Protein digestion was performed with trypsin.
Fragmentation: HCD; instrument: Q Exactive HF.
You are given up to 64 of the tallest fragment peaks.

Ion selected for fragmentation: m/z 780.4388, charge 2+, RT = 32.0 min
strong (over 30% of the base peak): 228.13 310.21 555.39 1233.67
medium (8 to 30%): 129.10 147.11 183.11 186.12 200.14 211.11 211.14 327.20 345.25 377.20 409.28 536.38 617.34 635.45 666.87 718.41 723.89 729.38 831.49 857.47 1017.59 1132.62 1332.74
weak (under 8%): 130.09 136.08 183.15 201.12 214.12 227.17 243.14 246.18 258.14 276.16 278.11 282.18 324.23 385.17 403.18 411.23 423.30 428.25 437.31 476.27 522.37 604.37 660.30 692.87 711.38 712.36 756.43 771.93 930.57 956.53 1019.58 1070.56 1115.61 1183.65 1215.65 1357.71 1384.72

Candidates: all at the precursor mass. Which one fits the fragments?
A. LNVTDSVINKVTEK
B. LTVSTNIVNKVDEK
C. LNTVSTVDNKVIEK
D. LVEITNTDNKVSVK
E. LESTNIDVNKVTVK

A - LNVTDSVINKVTEK. How many b and y ions does each candidate match? 19 for A, 3 for B, 8 for C, 3 for D and 3 for E.

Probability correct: 99%
Fragment matches: 147.11 = y1; 276.16 = y2; 377.20 = y3; 476.27 = y4; 604.37 = y5; 718.41 = y6; 831.49 = y7; 930.57 = y8; 1017.59 = y9; 1132.62 = y10; 1233.67 = y11; 617.34 = y11++; 1332.74 = y12; 666.87 = y12++; 723.89 = y13++; 228.13 = b2; 327.20 = b3; 428.25 = b4; 729.38 = b7; 129.10 = y1-H2O; 130.09 = y1-NH3; 258.14 = y2-H2O; 1115.61 = y10-NH3; 1215.65 = y11-H2O; 211.11 = b2-NH3; 411.23 = b4-NH3; 712.36 = b7-NH3; 200.14 = a2; 771.93 = parent-NH3++; 183.11 = int(VT-H2O); 186.12 = int(NV-CO); 201.12 = int(VT); 214.12 = int(NV); 243.14 = int(NK); 403.18 = int(VTDS)